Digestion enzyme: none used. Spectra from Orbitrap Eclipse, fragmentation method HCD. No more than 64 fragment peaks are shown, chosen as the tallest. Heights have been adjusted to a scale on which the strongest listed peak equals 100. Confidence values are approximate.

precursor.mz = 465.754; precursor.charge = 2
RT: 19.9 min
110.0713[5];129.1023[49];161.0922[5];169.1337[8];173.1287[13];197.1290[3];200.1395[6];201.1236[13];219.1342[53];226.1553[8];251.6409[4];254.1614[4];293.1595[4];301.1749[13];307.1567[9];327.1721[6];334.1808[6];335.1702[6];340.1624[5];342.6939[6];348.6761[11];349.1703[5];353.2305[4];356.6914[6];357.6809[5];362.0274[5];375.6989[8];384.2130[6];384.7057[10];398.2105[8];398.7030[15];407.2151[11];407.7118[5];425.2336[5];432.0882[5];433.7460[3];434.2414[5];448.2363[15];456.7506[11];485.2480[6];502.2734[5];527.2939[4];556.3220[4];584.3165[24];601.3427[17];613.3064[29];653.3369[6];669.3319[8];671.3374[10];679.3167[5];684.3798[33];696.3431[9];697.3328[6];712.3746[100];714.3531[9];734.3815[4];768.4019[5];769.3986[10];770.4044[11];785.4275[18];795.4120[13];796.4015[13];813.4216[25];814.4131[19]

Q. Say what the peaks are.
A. y2 at 219.1342; y7 at 734.3815; b2 at 197.1290; b3 at 353.2305; b5 at 527.2939; b6 at 584.3165; b7 at 712.3746; b7^2 at 356.6914; b8 at 813.4216; b8^2 at 407.2151; y2-H2O at 201.1236; y8-NH3 at 814.4131; y8-NH3^2 at 407.7118; b8-H2O at 795.4120; b8-NH3 at 796.4015; b8-H2O^2 at 398.2105; b8-NH3^2 at 398.7030; a2 at 169.1337; a6 at 556.3220; a7 at 684.3798; a8 at 785.4275; precursor-H2O^2 at 456.7506; internal PR at 254.1614; internal PRSSG at 485.2480; internal PRSSGQ at 613.3064

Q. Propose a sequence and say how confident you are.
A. VPRSSGQTV (0.99)

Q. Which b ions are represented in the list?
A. b2, b3, b5, b6, b7 and b8.

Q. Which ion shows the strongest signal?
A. That's b7 at m/z 712.3746, in other words the first 7 residues (VPRSSGQ), charge 1+.

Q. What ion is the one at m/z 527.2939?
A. The identity of the m/z 527.2939 peak is b5: the first 5 residues (VPRSS), charge 1+.

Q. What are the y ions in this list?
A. y2 and y7.